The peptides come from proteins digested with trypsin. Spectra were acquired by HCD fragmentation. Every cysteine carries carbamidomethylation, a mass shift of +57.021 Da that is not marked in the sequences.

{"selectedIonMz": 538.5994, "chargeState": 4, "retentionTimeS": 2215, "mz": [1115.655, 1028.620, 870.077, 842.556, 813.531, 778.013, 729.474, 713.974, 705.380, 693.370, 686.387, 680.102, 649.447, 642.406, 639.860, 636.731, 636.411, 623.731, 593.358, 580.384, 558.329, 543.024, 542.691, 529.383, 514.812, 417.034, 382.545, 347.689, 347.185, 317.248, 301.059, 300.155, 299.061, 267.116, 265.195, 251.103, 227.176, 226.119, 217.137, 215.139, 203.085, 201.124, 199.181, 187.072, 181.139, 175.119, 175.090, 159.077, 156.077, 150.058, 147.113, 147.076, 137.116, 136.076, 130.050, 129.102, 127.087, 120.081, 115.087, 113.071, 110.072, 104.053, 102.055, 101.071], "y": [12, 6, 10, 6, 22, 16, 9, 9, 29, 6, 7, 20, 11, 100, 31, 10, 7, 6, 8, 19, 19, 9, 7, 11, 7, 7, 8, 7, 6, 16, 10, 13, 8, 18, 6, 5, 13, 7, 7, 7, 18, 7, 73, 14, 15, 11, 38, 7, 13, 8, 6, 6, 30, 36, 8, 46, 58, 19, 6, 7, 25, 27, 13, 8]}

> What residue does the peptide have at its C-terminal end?
Arginine, i.e. R.

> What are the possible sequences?
1) LIGELAKEIRKKKDLKIR (0.99)

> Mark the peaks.
642.406 y16+++
199.181 a2
813.531 y13++
680.102 y17+++
580.384 y14+++
778.013 y12++
300.155 int(IGE)
102.055 Imm-E
227.176 b2
529.383 y4
175.119 y1
649.447 y10++
870.077 y14++
543.024 y13+++ isotope
542.691 y13+++
265.195 y4++